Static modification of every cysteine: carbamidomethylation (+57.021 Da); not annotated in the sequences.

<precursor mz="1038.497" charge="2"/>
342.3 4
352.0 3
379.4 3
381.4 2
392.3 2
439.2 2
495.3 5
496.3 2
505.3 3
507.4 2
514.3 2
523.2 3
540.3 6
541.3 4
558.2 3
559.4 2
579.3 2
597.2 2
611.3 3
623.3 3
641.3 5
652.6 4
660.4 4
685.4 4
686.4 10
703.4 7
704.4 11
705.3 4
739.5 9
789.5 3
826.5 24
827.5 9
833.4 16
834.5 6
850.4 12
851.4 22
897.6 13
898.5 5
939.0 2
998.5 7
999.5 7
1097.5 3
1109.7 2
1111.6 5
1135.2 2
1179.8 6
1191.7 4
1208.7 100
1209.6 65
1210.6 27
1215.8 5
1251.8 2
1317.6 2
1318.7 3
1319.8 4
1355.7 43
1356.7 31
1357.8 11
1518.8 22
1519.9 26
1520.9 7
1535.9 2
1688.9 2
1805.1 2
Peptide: NGTDGIYFPLTASSCLFGR
Probability correct: 0.99
Close rivals: none in contention
Modified residues: only the fixed ones
Calculated monoisotopic mass: 2074.9782 Da
Explained intensity: 72%
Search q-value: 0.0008
Order not fixed by the main ion series: N1-D4, G5-I6, C15-L16, F17-R19
Ion assignments:
  379.4 y3
  540.3 b6-H2O
  558.2 b6
  652.6 y5
  703.4 b7-H2O
  704.4 b7-NH3
  705.3 b7-NH3 isotope
  739.5 y6
  826.5 y7
  827.5 y7 isotope
  850.4 b8-H2O
  851.4 b8-NH3
  897.6 y8
  898.5 y8 isotope
  998.5 y9
  1111.6 y10
  1179.8 b11
  1191.7 y11-NH3
  1208.7 y11
  1209.6 y11 isotope
  1319.8 b13-H2O
  1355.7 y12
  1356.7 y12 isotope
  1518.8 y13
  1519.9 y13 isotope
  1688.9 y15

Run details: Sample: Gallus gallus. SILAC labelling (Arg10, Lys8), chromosome scaffold isolation; LC-MS/MS on LTQ Orbitrap Velos with CID and ion trap MS2. Cleavage enzyme: trypsin. The data come from LTQ Orbitrap Velos. The fragment scans are low resolution (about ±0.5 m/z).